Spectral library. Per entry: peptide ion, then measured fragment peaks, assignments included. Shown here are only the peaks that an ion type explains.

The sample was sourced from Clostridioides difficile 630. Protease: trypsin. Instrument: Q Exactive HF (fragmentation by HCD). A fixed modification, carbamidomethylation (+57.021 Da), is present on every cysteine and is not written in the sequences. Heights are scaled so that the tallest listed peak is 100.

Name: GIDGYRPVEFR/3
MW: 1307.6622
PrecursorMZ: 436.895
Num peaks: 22
102.056 2 imm E
112.087 2 imm R-NH3
120.081 16 imm F
136.076 21 imm Y
143.118 100 a2
158.092 3 y1-NH3
171.113 9 b2
175.119 20 y1
226.119 1 y3++
305.162 3 y2-NH3
322.188 44 y2
324.180 3 y5++
377.193 3 int(GYR)
393.718 2 y6-NH3++
402.232 2 y6++
483.762 2 y7++
492.220 6 int(DGYR)
512.273 62 y8++
560.783 6 y9-H2O++
561.275 3 y9-NH3++
569.786 69 y9++
647.352 31 y5
P(correct): 0.99

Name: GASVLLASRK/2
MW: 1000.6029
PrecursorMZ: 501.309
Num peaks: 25
101.072 13 a2
129.066 10 b2
129.103 24 y1-H2O
130.087 16 y1-NH3
147.113 18 y1
159.077 7 int(AS)
159.113 17 int(SV-CO)
169.098 10 int(SV-H2O)
187.108 13 int(SV)
198.088 22 b3-H2O
216.098 29 b3
287.171 12 a4
297.156 29 b4-H2O
315.168 16 b4
344.229 10 y6++
390.248 13 y3
400.256 6 a5
410.241 9 b5-H2O
428.252 6 b5
437.283 7 y8++
461.284 57 y4
574.368 85 y5
687.452 100 y6
786.522 13 y7
873.549 15 y8
P(correct): 0.99

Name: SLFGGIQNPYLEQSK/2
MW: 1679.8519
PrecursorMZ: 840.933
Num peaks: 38
101.071 8 imm Q
120.081 61 imm F
129.103 13 y1-H2O
136.076 8 imm Y
147.113 5 y1
173.129 56 a2
201.124 39 b2
205.096 5 int(FG)
228.133 8 int(GGI)
234.145 14 y2
243.108 8 int(QN)
243.133 5 int(LE)
261.123 4 int(PY)
262.119 21 int(FGG)
330.180 5 b3-H2O
344.191 10 y3-H2O
345.176 5 y3-NH3
362.203 12 y3
375.205 3 int(LFGG)
434.240 8 a5
444.224 13 b5-H2O
462.233 9 b5
473.235 12 y4-H2O
491.249 24 y4
503.251 13 int(PYLE)
604.330 16 y5
631.307 4 int(PYLEQ)
767.396 3 y6
846.442 3 y7-H2O
847.420 3 y7-NH3
864.446 100 y7
978.490 39 y8
1088.531 4 y9-H2O
1089.519 22 y9-NH3
1106.549 22 y9
1276.651 11 y11
1333.675 22 y12
1480.749 4 y13
P(correct): 0.99

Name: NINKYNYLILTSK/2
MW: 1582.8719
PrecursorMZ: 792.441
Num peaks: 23
129.103 68 y1-H2O
130.086 10 y1-NH3
136.076 32 imm Y
147.113 29 y1
187.144 8 int(LT-CO)
200.140 100 a2
215.138 8 int(LT)
216.134 8 y2-H2O
228.134 34 b2
234.145 40 y2
243.145 16 int(NK)
335.192 46 y3
391.199 10 int(NYL)
448.275 49 y4
561.361 14 y5
621.863 11 y10++
710.390 8 b12-H2O++
910.441 26 b7
951.548 30 y8
1023.531 10 b8
1114.626 49 y9
1136.597 11 b9
1356.746 26 y11
P(correct): 0.99